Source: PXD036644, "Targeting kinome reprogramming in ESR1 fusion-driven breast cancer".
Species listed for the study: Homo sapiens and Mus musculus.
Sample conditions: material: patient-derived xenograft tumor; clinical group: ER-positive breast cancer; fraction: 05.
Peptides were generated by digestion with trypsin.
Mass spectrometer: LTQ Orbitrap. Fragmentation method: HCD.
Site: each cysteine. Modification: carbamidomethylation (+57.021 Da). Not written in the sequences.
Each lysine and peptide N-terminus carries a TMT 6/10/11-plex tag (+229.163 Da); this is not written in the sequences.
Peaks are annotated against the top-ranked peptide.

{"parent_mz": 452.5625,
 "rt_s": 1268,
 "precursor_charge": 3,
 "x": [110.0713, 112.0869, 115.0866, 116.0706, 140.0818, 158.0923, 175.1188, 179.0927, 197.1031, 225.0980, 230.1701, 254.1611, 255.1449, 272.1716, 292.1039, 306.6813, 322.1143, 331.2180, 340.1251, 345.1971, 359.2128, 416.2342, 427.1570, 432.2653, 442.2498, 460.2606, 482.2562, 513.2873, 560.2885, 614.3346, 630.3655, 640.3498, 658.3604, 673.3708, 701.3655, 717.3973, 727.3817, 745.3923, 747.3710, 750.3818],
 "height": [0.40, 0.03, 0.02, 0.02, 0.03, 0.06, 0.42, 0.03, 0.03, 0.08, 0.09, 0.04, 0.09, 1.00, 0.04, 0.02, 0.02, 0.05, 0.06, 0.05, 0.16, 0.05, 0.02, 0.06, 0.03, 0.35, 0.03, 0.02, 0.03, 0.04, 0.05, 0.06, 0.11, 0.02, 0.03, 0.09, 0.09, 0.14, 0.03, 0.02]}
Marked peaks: 110.0713 imm. H, 112.0869 imm. R-NH3, 158.0923 y1-NH3, 175.1188 y1, 197.1031 internal SH-CO, 225.0980 internal SH, 230.1701 whole tag, 254.1611 y2-H2O, 255.1449 y2-NH3, 272.1716 y2, 322.1143 internal HSD-H2O, 331.2180 a1, 340.1251 internal HSD, 359.2128 b1, 427.1570 internal SHSD, 432.2653 a2, 442.2498 b2-H2O, 460.2606 b2, 630.3655 a4, 640.3498 b4-H2O, 658.3604 b4, 717.3973 a5, 727.3817 b5-H2O, 745.3923 b5
First choice: ETPTSHSDPR
Confidence: 0.99
Other possibilities: none
PTMs: only the fixed ones
Monoisotopic mass: 1354.6680 Da
Precursor error: -1.7 ppm
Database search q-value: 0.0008